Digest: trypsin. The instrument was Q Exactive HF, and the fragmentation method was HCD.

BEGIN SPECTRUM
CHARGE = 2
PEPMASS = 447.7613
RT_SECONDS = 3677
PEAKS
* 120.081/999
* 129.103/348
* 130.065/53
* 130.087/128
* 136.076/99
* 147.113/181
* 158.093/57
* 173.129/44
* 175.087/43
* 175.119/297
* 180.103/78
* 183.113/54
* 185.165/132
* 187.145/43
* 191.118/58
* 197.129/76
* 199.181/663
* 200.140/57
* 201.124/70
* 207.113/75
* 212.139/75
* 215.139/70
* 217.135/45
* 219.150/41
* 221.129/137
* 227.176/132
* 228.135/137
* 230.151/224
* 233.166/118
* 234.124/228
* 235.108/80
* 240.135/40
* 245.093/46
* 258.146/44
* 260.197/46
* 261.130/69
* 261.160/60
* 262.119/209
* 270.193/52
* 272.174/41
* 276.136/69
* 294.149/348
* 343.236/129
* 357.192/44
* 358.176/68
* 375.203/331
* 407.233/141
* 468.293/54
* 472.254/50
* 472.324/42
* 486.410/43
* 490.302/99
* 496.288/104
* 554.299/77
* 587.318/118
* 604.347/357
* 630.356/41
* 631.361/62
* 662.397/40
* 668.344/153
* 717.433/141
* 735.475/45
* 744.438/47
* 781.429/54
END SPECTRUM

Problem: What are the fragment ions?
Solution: 147.113 = y1 +K | 294.149 = y2 +M(ox) | 407.233 = y3 +L | 554.299 = y4 +F | 668.344 = y5 +N | 781.429 = y6 +L | 227.176 = b2 +LL | 129.103 = y1-H2O | 130.087 = y1-NH3 | 230.151 = y2-CH4SO | 276.136 = y2-H2O | 343.236 = y3-CH4SO | 490.302 = y4-CH4SO | 604.347 = y5-CH4SO | 717.433 = y6-CH4SO | 199.181 = a2 | 375.203 = int. LNF | 120.081 = imm. F

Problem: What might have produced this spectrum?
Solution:
1. LLNFLM(ox)K, high, 99%